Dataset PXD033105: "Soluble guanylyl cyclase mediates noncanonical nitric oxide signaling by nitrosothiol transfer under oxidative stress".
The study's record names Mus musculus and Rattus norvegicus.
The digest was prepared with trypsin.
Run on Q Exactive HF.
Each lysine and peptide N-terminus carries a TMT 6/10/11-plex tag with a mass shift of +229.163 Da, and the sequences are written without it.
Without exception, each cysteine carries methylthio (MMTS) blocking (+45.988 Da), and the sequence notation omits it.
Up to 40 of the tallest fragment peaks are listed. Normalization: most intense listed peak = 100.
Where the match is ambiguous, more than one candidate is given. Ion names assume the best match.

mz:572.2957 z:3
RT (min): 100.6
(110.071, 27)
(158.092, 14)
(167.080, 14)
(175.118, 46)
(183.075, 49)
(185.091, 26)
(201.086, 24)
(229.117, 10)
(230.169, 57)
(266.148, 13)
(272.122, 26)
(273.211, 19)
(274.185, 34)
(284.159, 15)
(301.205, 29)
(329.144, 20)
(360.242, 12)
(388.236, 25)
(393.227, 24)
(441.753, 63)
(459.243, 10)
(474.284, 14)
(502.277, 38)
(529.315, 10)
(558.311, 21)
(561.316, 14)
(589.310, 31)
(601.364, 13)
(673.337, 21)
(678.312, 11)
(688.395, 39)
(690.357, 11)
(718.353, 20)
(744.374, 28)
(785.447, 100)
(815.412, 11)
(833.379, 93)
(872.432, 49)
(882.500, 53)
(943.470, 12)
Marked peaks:
* 158.09 = y1-NH3
* 167.08 = PS-H2O internal
* 175.12 = y1
* 185.09 = PS internal
* 229.12 = VE internal
* 230.17 = cleaved tag
* 266.15 = PSV-H2O internal
* 273.21 = a1
* 274.19 = y2
* 284.16 = PSV internal
* 301.21 = b1
* 360.24 = a2
* 388.24 = b2
* 393.23 = y7^2
* 441.75 = y8^2
* 474.28 = a3
* 502.28 = b3
* 561.32 = a4
* 589.31 = b4
* 601.36 = y5
* 688.40 = y6
* 690.36 = a5
* 718.35 = b5
* 785.45 = y7
* 833.38 = b6
* 882.50 = y8
Potential peptides:
  ASNSEDPPSVVEVR: 0.99
PTMs: only the fixed ones | Theoretical neutral mass: 1713.8736 Da | Mass error: -4.9 ppm | Backbone bonds with an ion: 11 of 13 | Precursor neutral mass: 1713.865 Da